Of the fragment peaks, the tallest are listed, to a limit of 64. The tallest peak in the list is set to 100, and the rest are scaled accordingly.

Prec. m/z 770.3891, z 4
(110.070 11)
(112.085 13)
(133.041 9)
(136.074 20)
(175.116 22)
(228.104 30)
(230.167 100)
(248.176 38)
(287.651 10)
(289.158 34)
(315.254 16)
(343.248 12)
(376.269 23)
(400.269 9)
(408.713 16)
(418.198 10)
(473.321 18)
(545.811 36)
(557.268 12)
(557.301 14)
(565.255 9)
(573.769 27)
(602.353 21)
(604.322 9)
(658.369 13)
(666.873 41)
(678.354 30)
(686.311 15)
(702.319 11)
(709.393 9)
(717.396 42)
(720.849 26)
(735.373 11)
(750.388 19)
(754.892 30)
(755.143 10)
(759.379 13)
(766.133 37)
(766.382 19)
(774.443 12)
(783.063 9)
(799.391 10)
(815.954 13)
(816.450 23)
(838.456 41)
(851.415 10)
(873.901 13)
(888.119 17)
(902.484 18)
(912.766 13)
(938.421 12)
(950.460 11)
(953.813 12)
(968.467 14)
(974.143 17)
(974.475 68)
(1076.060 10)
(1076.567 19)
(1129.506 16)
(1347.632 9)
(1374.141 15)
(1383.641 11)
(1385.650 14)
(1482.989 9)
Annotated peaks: 175.116 [y1], 289.158 [y2], 418.198 [y3], 287.651 [y4²⁺], 408.713 [y6²⁺], 573.769 [y9²⁺], 702.319 [y11²⁺], 873.901 [y14²⁺], 938.421 [y15²⁺], 912.766 [y20³⁺], 343.248 [b1], 604.322 [b3], 545.811 [b5²⁺], 602.353 [b6²⁺], 666.873 [b7²⁺], 717.396 [b8²⁺], 838.456 [b10²⁺], 902.484 [b11²⁺], 557.268 [y4-NH3], 686.311 [y5-NH3], 799.391 [y6-NH3], 1129.506 [y9-NH3], 565.255 [y9-NH3²⁺], 315.254 [a1], 766.133 [prec-NH3⁴⁺], 112.085 [Imm-R-NH3], 133.041 [Imm-C(cam)], 230.167 [tag ion], 766.382 [prec-NH3⁴⁺ 13C]
Shortlist:
1. [TMT6plex]-ITC[Carbamidomethyl]EK[TMT6plex]LETLEQENSELERENR	very high
Theoretical neutral mass: 3077.5705 Da
Mass error: -14.0 ppm
Intensity explained: 51%
Cleavages seen: 14 of 20
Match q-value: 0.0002
Species: Mus musculus
Precursor neutral mass: 3077.527 Da

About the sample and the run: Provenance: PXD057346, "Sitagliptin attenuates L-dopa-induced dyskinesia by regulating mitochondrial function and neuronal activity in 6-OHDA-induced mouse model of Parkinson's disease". Source species: Mus musculus. Sample conditions: run type: fraction series; material: striatum; mixed conditions: vehicle + L-dopa and sitagliptin + L-dopa; fraction: fraction 09. Protease used: trypsin. Acquisition: HCD on Orbitrap Exploris 240.